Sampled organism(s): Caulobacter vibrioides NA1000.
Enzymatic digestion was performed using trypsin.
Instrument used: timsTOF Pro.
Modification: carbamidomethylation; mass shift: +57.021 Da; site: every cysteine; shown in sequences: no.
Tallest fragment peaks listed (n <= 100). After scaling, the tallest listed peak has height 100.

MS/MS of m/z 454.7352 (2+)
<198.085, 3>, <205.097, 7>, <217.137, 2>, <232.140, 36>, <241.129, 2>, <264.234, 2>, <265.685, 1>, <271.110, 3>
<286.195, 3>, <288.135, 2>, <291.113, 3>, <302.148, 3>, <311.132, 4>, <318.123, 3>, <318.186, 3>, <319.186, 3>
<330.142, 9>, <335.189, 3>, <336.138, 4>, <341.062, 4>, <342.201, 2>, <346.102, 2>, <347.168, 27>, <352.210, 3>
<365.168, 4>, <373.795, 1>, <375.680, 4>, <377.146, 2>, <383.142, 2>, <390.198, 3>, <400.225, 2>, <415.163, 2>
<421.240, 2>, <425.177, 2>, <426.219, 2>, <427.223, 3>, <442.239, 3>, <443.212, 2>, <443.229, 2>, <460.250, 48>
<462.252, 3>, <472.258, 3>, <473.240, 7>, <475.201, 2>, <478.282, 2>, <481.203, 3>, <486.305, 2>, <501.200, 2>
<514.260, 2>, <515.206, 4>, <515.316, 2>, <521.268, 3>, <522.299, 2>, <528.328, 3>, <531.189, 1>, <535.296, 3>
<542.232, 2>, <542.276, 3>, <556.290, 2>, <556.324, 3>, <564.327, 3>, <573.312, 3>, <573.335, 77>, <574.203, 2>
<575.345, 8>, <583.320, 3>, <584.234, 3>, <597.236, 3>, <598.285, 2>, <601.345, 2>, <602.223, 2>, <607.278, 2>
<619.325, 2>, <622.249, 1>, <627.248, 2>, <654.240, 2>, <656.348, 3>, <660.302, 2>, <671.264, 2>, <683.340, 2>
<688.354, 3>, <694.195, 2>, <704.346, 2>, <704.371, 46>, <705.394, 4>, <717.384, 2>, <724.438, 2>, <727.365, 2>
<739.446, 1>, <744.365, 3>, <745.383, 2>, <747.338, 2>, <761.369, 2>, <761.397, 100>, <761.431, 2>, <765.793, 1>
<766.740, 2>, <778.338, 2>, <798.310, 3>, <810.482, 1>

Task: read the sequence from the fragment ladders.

Precursor m/z 454.7352, charge 2+, neutral mass 907.456 Da.

Reading the y ions from the C-terminus, with water plus a proton (19.018) as the start:
y2 232.140: +213.122 = tentatively G + R, or N + V, order unknown
y3 347.168: +115.028 = D
y4 460.250: +113.082 = L/I
y5 573.335: +113.085 = L/I
y6 704.371: +131.036 = M
y7 761.397: +57.026 = G
The last y ion falls 147.07 short of MH+, which corresponds to F

For the b series, read from the N-terminus and start from a proton (1.007):
b2 205.097: +204.090 = tentatively F + G, order unknown
b3 336.138: +131.041 = M

Sequence with mass gaps: FGMLLD[213.122]. L is written for L/I.

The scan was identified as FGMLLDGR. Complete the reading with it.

Gap 213.122 -> GR (213.123)
Whole peptide: calculated 907.459 Da, measured 907.456.

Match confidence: 99%
Ion assignments:
y7: 761.397
y5: 573.335
y4: 460.250
y6: 704.371
y2: 232.140
y3: 347.168
y3-NH3: 330.142
b2: 205.097
int(MLLD): 473.240
b3: 336.138
y7-NH3: 744.365
y4-H2O: 442.239
b3-H2O: 318.123
int(LLD): 342.201
y4-NH3: 443.229